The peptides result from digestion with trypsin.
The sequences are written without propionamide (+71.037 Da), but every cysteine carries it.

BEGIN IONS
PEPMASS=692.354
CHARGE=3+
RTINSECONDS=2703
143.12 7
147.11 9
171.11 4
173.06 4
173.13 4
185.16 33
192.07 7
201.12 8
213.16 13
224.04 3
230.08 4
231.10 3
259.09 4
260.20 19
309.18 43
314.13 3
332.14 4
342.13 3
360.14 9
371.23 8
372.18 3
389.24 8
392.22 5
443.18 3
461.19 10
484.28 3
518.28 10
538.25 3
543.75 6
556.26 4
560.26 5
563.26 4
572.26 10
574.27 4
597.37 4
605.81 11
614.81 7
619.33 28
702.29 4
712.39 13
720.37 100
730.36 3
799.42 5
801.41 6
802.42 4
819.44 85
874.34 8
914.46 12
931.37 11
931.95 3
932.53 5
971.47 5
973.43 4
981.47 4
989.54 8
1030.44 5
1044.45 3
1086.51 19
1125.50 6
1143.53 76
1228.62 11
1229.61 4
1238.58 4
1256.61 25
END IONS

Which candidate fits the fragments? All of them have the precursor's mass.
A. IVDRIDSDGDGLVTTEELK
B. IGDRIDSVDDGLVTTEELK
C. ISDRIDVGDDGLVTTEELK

Answer: A, IVDRIDSDGDGLVTTEELK. b and y ions matched to peaks: 23 for A, 17 for B and 19 for C.

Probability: 99%
Peak identities: y1+ (147.11) | y2+ (260.20) | y3+ (389.24) | y4+ (518.28) | y5+ (619.33) | y6+ (720.37) | y7+ (819.44) | y8+ (932.53) | y9+ (989.54) | y17++ (931.95) | y18++ (981.47) | b2+ (213.16) | b4+ (484.28) | b5+ (597.37) | b6+ (712.39) | b7+ (799.42) | b8+ (914.46) | b9+ (971.47) | b10+ (1086.51) | b10++ (543.75) | b11+ (1143.53) | b11++ (572.26) | b12+ (1256.61) | y3-H2O+ (371.23) | y7-NH3+ (802.42) | b11-H2O+ (1125.50) | b11-H2O++ (563.26) | a2+ (185.16) | internal GL-CO (143.12) | internal GL (171.11) | internal DG (173.06) | internal VT-CO (173.13) | internal VT (201.12) | internal GDG (230.08) | internal TE (231.10) | internal EE (259.09) | internal TTE-H2O (314.13) | internal TTE (332.14) | internal TEE-H2O (342.13) | internal TEE (360.14) | internal EEL (372.18) | internal TTEE (461.19)